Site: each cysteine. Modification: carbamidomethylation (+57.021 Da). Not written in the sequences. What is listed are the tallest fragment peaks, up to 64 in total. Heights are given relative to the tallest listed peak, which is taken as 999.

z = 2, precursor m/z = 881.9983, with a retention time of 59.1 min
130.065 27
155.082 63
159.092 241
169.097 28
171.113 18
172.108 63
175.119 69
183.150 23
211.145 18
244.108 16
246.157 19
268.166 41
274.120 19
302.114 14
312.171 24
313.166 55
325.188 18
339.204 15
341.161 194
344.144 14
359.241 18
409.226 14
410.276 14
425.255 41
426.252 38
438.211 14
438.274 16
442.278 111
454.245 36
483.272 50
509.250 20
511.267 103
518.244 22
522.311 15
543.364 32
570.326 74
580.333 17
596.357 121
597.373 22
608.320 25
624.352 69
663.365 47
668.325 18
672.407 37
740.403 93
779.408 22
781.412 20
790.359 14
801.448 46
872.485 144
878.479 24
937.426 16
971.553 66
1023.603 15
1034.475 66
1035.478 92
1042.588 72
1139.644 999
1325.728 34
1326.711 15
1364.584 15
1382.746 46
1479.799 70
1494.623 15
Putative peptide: LGLPGWPAVAEEAIIAR (0.99)
Modifications: none
Molecular formula: C82H131N21O22
Share of listed intensity explained: 74%
Bonds covered: 14 of 16
Measured neutral mass: 1761.982 Da
Residues whose order the peaks leave open: L1-G2, A13-I14
Explained peaks: 175.12 -> y1 | 246.16 -> y2 | 359.24 -> y3 | 543.36 -> y5 | 672.41 -> y6 | 801.45 -> y7 | 872.49 -> y8 | 971.55 -> y9 | 1042.59 -> y10 | 1139.64 -> y11 | 570.33 -> y11^2 | 1325.73 -> y12 | 663.37 -> y12^2 | 1382.75 -> y13 | 1479.80 -> y14 | 740.40 -> y14^2 | 171.11 -> b2 | 438.27 -> b5 | 624.35 -> b6 | 410.28 -> a5 | 596.36 -> a6 | 155.08 -> internal-PG | 169.10 -> internal-PA | 183.15 -> internal-LP-CO | 211.15 -> internal-LP | 244.11 -> internal-GW | 268.17 -> internal-GLP | 325.19 -> internal-GLPG | 339.20 -> internal-PAVA | 341.16 -> internal-PGW | 454.25 -> internal-LPGW | 509.25 -> internal-PGWPA | 608.32 -> internal-PGWPAV | 159.09 -> W immonium

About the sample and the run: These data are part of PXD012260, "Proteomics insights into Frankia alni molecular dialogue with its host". Sampled organism(s): Frankia alni ACN14a. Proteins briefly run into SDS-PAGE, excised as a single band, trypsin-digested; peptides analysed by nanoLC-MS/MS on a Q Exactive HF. Proteins were cut into peptides with trypsin.